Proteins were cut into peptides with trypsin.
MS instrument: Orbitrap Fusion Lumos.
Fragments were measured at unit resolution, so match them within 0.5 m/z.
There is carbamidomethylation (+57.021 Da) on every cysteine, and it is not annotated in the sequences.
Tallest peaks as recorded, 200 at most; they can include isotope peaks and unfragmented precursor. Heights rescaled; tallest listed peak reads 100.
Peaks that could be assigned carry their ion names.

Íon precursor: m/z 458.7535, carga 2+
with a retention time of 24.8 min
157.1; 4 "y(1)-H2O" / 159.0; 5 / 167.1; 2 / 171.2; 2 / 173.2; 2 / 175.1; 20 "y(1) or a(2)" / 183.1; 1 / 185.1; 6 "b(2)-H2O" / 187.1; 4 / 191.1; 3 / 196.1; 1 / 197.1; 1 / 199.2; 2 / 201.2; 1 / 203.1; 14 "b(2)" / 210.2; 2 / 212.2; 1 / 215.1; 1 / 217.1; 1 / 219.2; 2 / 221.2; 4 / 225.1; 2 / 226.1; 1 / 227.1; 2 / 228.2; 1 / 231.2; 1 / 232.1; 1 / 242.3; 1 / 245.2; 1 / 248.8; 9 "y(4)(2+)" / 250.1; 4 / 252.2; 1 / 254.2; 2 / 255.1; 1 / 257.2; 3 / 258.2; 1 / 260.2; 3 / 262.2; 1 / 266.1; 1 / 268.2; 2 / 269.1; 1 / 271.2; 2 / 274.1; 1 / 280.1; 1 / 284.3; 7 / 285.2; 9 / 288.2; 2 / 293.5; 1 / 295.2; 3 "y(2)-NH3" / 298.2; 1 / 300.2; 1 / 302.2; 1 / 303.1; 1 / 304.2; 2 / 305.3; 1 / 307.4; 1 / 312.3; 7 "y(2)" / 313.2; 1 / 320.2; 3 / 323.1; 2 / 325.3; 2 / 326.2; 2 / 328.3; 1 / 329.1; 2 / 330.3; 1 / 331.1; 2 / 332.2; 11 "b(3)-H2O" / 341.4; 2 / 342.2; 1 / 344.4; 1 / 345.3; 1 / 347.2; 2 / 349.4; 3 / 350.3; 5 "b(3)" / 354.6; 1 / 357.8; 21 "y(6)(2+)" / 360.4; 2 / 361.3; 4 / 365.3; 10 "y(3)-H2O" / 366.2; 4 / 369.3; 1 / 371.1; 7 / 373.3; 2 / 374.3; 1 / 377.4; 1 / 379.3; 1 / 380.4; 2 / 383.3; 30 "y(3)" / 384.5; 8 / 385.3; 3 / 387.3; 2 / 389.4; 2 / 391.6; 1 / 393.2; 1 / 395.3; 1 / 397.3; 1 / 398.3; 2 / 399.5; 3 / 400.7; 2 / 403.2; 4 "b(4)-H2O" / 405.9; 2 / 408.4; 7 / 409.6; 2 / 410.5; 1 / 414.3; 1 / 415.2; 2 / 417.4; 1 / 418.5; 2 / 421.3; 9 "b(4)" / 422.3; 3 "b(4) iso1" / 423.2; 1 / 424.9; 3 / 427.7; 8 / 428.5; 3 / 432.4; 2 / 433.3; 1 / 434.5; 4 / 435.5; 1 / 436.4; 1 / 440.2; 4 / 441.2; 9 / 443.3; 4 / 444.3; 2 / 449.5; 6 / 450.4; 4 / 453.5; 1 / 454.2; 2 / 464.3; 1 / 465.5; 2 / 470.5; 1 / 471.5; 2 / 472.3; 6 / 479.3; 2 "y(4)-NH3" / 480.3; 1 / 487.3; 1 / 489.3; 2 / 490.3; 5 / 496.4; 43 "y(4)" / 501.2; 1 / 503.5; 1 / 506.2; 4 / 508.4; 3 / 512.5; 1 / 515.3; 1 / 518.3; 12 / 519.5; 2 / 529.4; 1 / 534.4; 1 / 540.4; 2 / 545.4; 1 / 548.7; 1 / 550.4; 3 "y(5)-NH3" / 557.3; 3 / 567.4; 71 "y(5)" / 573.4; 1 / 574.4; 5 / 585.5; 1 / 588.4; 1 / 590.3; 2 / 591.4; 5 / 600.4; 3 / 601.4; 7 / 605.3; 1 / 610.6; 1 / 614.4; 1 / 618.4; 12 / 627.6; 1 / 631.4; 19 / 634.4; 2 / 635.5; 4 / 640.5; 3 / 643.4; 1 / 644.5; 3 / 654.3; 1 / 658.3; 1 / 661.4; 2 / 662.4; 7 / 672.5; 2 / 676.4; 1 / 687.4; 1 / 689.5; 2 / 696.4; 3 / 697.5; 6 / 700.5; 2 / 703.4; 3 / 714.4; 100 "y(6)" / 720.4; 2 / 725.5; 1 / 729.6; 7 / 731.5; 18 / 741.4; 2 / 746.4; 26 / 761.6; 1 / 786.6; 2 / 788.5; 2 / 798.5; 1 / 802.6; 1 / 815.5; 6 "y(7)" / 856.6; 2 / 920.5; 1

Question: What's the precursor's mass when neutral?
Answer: (m/z − 1.00728) × 2 = 915.492 Da.

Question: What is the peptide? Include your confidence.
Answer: TTFAIAHR, near certain, 99%

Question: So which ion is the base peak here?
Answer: At m/z 714.4 the ion is y(6), which denotes the last 6 residues (FAIAHR), charge 1+.

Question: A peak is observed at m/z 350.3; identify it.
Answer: That's b(3) at m/z 350.3, in other words the first 3 residues (TTF), charge 1+.

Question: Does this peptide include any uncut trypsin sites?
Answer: Count: 0.

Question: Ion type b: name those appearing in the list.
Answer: b2, b3 and b4.